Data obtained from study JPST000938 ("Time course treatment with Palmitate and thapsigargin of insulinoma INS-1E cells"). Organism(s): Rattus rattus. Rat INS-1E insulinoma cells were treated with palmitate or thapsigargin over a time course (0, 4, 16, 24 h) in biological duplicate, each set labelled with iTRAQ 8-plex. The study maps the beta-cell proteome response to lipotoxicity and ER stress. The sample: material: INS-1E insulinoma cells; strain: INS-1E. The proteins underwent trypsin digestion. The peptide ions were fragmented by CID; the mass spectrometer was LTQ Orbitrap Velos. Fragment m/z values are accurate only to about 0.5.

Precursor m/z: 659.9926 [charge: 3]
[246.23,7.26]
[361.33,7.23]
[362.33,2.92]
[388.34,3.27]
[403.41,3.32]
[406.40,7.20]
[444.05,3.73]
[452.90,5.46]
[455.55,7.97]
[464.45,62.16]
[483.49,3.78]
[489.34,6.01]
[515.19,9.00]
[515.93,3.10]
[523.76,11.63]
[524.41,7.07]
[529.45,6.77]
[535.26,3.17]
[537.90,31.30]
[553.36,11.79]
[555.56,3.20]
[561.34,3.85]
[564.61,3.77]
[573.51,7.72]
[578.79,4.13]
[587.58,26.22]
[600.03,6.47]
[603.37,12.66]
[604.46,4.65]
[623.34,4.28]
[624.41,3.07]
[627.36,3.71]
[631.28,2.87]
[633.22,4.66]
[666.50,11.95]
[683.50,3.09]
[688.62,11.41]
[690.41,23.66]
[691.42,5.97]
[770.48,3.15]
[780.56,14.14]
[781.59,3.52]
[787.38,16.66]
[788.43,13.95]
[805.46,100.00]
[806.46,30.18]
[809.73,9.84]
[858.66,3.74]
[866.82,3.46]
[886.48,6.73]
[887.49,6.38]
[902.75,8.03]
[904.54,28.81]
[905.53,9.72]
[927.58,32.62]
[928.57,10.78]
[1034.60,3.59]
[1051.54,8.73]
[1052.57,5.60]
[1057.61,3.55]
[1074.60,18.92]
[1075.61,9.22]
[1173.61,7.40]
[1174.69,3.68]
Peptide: (itraq8)-TFLNM(ox)FVDSNQDAR [0.99]
Modifications: an iTRAQ 8-plex tag on the N-terminus and oxidation on M5 | Calculated monoisotopic mass: 1976.9569 Da | Mass error: -0.5 ppm | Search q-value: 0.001
Ions assigned: 246.23 (y2); 361.33 (y3); 403.41 (y7++); 406.40 (b1); 452.90 (y8++); 464.45 (b5++); 489.34 (y4); 537.90 (b6++); 553.36 (b2); 587.58 (b7++); 600.03 (y10++); 603.37 (y5); 604.46 (y5 isotope); 666.50 (b3); 688.62 (b9++); 690.41 (y6); 691.42 (y6 isotope); 780.56 (b4); 781.59 (b4 isotope); 805.46 (y7); 806.46 (y7 isotope); 809.73 (b11++); 886.48 (y8-H2O); 902.75 (b13++); 904.54 (y8); 905.53 (y8 isotope); 927.58 (b5); 928.57 (b5 isotope); 1051.54 (y9); 1052.57 (y9 isotope); 1057.61 (b6-NH3); 1074.60 (b6); 1075.61 (b6 isotope); 1173.61 (b7); 1174.69 (b7 isotope)